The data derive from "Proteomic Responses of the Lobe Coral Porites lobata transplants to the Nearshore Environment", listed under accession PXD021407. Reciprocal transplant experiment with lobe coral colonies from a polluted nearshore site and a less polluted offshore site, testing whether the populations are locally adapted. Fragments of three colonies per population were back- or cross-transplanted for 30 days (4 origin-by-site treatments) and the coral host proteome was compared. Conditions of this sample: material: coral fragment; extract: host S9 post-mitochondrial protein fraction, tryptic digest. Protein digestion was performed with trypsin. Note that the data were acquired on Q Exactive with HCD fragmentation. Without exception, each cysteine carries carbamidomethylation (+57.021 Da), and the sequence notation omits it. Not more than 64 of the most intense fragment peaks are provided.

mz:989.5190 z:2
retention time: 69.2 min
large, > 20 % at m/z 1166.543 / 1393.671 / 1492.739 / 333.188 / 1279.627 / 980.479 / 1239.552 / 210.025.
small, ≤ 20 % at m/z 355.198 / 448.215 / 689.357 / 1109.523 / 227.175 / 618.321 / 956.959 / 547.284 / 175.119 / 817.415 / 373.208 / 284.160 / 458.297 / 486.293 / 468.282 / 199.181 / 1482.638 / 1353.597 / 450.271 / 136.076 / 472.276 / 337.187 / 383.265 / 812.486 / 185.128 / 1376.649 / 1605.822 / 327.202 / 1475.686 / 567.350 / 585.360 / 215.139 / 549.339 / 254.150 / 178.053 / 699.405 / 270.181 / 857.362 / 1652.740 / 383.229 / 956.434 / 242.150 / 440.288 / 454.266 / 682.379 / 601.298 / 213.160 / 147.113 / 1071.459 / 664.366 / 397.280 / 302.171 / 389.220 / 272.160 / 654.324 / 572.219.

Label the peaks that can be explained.
175.12 [y1 +R]; 333.19 [y3 +SA]; 448.22 [y4 +D]; 547.28 [y5 +V]; 618.32 [y6 +A]; 689.36 [y7 +A]; 817.42 [y8 +Q]; 980.48 [y9 +Y]; 1109.52 [y10 +E]; 1166.54 [y11 +G]; 1279.63 [y12 +L]; 1393.67 [y13 +N]; 1492.74 [y14 +V]; 1605.82 [y15 +L]; 185.13 [b2 +LA]; 272.16 [b3 +S]; 373.21 [b4 +T]; 486.29 [b5 +L]; 585.36 [b6 +V]; 699.41 [b7 +N]; 812.49 [b8 +L]; 601.30 [y6-NH3]; 1376.65 [y13-NH3]; 254.15 [b3-H2O]; 355.20 [b4-H2O]; 468.28 [b5-H2O]; 567.35 [b6-H2O]; 682.38 [b7-NH3]; 458.30 [a5]; 213.16 [int LV]; 215.14 [int TL]; 242.15 [int AAV]; 284.16 [int STL-H2O]; 302.17 [int STL]; 327.20 [int LVN]; 440.29 [int LVNL]; 136.08 [imm(Y)]

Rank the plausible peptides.
LASTLVNLGEYQAAVDSAR
Match probability: 99%
Other contenders: none close

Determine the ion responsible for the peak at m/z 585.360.
The annotation at m/z 585.360 is b6, which stands for the first 6 residues (LASTLV), charge 1+.

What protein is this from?
Clathrin heavy chain (PLOB_00011199, A0ABN8NFW4), residues 1228 to 1246.

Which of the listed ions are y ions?
y1, y3, y4, y5, y6, y7, y8, y9, y10, y11, y12, y13, y14 and y15.

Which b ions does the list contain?
b2, b3, b4, b5, b6, b7 and b8.